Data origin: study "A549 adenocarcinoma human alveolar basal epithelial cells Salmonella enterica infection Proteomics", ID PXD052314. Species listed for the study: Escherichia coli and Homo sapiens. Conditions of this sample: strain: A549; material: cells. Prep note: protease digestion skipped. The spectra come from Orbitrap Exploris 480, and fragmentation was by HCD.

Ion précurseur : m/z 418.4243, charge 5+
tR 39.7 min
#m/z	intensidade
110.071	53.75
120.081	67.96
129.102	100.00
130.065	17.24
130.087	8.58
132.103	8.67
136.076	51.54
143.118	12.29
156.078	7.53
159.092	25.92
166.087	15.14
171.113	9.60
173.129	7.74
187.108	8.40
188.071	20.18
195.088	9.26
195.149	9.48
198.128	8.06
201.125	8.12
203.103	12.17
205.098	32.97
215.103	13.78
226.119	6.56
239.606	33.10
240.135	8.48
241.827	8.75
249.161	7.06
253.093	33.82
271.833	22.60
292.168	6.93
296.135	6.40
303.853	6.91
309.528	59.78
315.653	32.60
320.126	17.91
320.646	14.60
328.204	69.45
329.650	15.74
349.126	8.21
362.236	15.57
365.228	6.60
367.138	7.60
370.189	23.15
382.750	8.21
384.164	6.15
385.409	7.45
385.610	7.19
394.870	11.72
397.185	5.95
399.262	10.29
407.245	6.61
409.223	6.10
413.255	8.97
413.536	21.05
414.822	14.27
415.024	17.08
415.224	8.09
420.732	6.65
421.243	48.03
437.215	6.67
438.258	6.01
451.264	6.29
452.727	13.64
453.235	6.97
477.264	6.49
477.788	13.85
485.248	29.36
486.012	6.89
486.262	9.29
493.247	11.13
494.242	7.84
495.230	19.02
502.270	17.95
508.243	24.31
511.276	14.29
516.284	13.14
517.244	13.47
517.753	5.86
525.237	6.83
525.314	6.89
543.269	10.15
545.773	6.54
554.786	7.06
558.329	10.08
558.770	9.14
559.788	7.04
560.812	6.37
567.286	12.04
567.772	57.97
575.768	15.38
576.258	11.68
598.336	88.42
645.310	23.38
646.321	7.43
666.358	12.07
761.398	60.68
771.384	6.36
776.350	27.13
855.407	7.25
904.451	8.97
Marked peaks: 166.087 y1, 437.215 y3, 645.310 y5, 776.350 y6, 904.451 y7, 452.727 y7^2+, 517.244 y8^2+, 567.772 y9^2+, 328.204 b5^2+, 421.243 b6^2+, 477.788 b7^2+, 438.258 b10^3+, 558.770 y9-H2O^2+, 414.822 precursor-H2O^5+, 415.024 precursor-NH3^5+, 110.071 immonium H, 120.081 immonium F, 159.092 immonium W, 415.224 precursor-NH3^5+ M+1
Peptide call: RRKVDWLTEKMHARDF
Est. probability: 99%
Mods: none
Precursor error: +0.2 ppm
Bonds covered: 9 of 15
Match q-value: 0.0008
Observed mass: 2087.085 Da